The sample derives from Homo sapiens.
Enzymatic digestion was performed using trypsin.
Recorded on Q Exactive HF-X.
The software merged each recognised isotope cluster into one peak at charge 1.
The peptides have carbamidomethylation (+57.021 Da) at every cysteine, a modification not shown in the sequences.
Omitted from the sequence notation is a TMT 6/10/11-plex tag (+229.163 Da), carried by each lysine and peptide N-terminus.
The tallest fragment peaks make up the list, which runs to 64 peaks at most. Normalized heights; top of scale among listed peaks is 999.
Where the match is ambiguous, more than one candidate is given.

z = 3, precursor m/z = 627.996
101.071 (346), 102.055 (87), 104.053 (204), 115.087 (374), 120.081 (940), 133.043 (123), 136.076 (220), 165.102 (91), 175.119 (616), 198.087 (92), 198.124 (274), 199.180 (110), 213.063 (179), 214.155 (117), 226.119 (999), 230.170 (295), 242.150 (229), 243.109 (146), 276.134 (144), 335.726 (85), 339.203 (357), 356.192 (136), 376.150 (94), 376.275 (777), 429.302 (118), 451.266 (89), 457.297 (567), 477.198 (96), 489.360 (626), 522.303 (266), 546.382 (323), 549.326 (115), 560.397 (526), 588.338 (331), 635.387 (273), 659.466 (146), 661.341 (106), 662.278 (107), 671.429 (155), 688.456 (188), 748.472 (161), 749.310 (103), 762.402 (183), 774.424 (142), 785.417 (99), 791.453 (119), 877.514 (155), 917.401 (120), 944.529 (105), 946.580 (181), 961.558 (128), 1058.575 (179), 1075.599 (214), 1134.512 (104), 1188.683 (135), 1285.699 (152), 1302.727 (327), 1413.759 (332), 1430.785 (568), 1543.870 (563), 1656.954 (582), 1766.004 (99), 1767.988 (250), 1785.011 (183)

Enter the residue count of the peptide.
14 residues.

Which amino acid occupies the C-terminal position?
That is arginine (R).

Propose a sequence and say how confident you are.
GGLMQCEELIAYLR (prob. 99%)

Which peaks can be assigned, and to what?
101.07: immonium Q, 102.06: immonium E, 104.05: immonium M, 133.04: immonium C(cam), 136.08: immonium Y, 175.12: y1, 230.17: cleaved tag, 429.30: a3, 451.27: y3, 457.30: b3, 522.30: y4, 588.34: b4, 635.39: y5, 748.47: y6, 877.51: y7, 1134.51: b8